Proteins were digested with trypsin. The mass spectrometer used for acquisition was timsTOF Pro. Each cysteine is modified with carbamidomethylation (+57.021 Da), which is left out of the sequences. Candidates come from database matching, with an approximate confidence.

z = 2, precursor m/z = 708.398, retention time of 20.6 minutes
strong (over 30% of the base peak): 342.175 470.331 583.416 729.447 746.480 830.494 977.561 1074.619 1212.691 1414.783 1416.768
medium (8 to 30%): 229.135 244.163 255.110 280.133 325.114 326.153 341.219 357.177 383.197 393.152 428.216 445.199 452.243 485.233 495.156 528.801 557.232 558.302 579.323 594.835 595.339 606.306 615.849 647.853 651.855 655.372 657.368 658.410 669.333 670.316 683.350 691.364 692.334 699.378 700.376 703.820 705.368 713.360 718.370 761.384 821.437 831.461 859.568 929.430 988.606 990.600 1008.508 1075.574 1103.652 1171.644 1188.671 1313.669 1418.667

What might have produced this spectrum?
INNPFTASTLLPK
Assignment confidence: 0.99

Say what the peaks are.
y2 at 244.163, b3 at 342.175, y4 at 470.331, y10-18(2+) at 528.801, y11(2+) at 594.835, y11(2+) isotope at 595.339, y12(2+) at 651.855, y6 at 658.410, b6-18 at 669.333, b6-17 at 670.316, y7 at 729.447, y8 at 830.494, b9-17 at 929.430, y9 at 977.561, y10 at 1074.619

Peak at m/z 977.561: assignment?
Ion y9 is the peak at m/z 977.561: the last 9 residues (FTASTLLPK), charge 1+.

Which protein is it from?
Protein SSH4 (SSH4, P32343), residues 280 to 292.